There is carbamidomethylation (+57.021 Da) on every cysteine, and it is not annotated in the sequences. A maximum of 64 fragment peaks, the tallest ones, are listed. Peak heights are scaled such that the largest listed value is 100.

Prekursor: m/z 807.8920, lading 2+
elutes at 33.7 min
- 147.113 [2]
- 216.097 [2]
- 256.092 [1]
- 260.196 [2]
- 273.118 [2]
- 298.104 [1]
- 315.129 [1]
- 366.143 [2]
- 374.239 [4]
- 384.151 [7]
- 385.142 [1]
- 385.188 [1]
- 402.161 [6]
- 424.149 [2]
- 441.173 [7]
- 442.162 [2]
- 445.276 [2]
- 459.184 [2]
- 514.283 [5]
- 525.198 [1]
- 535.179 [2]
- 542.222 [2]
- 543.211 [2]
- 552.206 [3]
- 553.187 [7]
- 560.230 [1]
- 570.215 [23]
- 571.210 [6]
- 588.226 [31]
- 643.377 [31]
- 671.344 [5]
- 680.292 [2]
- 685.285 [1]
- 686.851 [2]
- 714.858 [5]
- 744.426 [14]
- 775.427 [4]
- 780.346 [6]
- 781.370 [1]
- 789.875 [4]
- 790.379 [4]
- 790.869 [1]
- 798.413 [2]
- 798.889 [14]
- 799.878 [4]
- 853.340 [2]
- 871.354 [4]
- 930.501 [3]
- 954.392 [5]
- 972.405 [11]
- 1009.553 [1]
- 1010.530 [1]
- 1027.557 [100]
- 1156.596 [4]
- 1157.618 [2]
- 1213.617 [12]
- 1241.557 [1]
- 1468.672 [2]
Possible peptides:
1) EGSQGEPWTPTANLK | 99%
Mods: none; Elemental formula: C70H107N19O25; Bonds covered: 12 of 14; Residues the ladder does not order: E1-G2, P10-T11
Explained peaks: [(147.113, "y_1"), (216.097, "int. SQ"), (256.092, "b_3-H2O"), (260.196, "y_2"), (273.118, "int. GSQ"), (315.129, "int. QGE"), (374.239, "y_3"), (384.151, "b_4-H2O"), (385.188, "int. PWT"), (402.161, "b_4"), (441.173, "b_5-H2O"), (442.162, "b_5-NH3"), (445.276, "y_4"), (459.184, "b_5"), (514.283, "y_9^2+"), (560.230, "a_6"), (570.215, "b_6-H2O"), (588.226, "b_6"), (643.377, "y_6"), (671.344, "y_12^2+"), (685.285, "b_7"), (714.858, "y_13^2+"), (744.426, "y_7"), (798.889, "precursor-H2O^2+"), (853.340, "b_8-H2O"), (871.354, "b_8"), (930.501, "y_8"), (954.392, "b_9-H2O"), (972.405, "b_9"), (1009.553, "y_9-H2O"), (1010.530, "y_9-NH3"), (1027.557, "y_9"), (1156.596, "y_10"), (1213.617, "y_11"), (1241.557, "b_12"), (1468.672, "b_14")]

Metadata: Peptides were fragmented with HCD. Material: synthetic peptides.